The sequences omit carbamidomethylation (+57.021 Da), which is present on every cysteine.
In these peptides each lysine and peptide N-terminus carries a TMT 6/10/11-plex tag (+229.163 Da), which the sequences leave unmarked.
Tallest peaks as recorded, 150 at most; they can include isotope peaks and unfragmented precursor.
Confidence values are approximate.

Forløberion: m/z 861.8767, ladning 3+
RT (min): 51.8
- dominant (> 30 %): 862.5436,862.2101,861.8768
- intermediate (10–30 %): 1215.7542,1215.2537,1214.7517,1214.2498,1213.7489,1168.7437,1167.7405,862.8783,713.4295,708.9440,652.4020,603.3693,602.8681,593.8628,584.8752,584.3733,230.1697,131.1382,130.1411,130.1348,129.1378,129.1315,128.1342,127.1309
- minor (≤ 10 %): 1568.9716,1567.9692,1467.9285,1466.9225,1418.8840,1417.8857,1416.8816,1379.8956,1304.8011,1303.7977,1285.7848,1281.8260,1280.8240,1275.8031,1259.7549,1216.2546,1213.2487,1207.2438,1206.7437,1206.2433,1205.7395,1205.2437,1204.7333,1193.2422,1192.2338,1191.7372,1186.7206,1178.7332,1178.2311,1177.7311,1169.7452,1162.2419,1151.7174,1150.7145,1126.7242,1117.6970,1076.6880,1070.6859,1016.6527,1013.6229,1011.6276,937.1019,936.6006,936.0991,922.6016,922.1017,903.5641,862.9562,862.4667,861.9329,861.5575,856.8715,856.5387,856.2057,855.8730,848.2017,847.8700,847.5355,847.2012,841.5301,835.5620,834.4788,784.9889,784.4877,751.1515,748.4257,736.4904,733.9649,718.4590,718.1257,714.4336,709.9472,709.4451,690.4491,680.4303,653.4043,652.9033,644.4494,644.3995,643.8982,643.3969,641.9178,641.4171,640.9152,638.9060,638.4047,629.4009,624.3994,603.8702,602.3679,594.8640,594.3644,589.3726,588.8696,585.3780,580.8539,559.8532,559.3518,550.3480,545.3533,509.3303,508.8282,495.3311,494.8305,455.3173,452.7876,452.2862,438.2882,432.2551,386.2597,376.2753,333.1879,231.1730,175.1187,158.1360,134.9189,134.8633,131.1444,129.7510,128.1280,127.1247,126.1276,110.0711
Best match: GKGTTITSVLPKPALVASR, probability 0.99
Chemical formula: C108[13C]12H210N27[15N]3O31
Mass error: -0.4 ppm
Backbone bonds with an ion: 12 of 18
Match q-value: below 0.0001
From protein: Carbamoyl-phosphate synthase [ammonia], mitochondrial (Cps1, Q8C196)
Taxon: Mus musculus
Stretches of unproven order: G1-K2, G3-T5, P13-L15, A17-S18
Ions assigned: y1 (175.1187); y3 (333.1879); y4 (432.2551); y7 (713.4295); y8 (1070.6859); y9 (1167.7405); y9++ (584.3733); y10 (1280.8240); y10++ (640.9152); y11 (1379.8956); y11++ (690.4491); y12 (1466.9225); y12++ (733.9649); y13 (1567.9692); y13++ (784.4877); b2 (644.4494); b5 (903.5641); b5++ (452.2862); b6 (1016.6527); b6++ (508.8282); b7 (1117.6970); b7++ (559.3518); b8 (1204.7333); b8++ (602.8681); b9 (1303.7977); b9++ (652.4020); b10 (1416.8816); b10++ (708.9440); b12++ (936.0991); b15++ (1076.6880); y9-NH3 (1150.7145); b7-H2O++ (550.3480); b8-H2O (1186.7206); b8-H2O++ (593.8628); b9-H2O (1285.7848); b9-H2O++ (643.3969); b14-NH3++ (1011.6276); a9 (1275.8031); prec-H2O+++ (855.8730); prec+++ (861.8768); internal-PK (455.3173); internal-PKPAL (736.4904); internal-PKPALV (835.5620); intact tag (230.1697); reporter (126.1276); reporter (127.1247); reporter (127.1309); reporter (128.1280); reporter (128.1342); reporter (129.1315); reporter (129.1378); reporter (130.1348); reporter (130.1411); reporter (131.1382); reporter (131.1444); intact tag isotope (231.1730); b5++ isotope (452.7876); b6++ isotope (509.3303); b7++ isotope (559.8532); y9++ isotope (584.8752); y9++ 2nd isotope (585.3780); b8-H2O++ isotope (594.3644); b8-H2O++ 2nd isotope (594.8640); b8++ isotope (603.3693); b8++ 2nd isotope (603.8702); y10++ isotope (641.4171); y10++ 2nd isotope (641.9178); b9-H2O++ isotope (643.8982); b9-H2O++ 2nd isotope (644.3995); b9++ isotope (652.9033); b9++ 2nd isotope (653.4043); b10++ isotope (709.4451); b10++ 2nd isotope (709.9472); y7 isotope (714.4336); y13++ isotope (784.9889); prec-H2O+++ isotope (856.2057); prec-H2O+++ 2nd isotope (856.5387); prec-H2O+++ 3rd isotope (856.8715); prec+++ isotope (862.2101); prec+++ 2nd isotope (862.5436); prec+++ 3rd isotope (862.8783); b12++ isotope (936.6006); b12++ 2nd isotope (937.1019); y9-NH3 isotope (1151.7174); y9 isotope (1168.7437); y9 2nd isotope (1169.7452); b8 isotope (1205.7395); b8 2nd isotope (1206.7437); y10 isotope (1281.8260); b9 isotope (1304.8011); b10 isotope (1417.8857); b10 2nd isotope (1418.8840); y12 isotope (1467.9285); y13 isotope (1568.9716)

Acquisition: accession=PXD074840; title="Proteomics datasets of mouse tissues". The analysed material came from Mus musculus. Conditions of this sample: strain: C57BL/6N; sex: male and female mixed in TMT set. Peptides were produced with trypsin as the protease. Which instrument and fragmentation? Orbitrap Exploris 240 and HCD.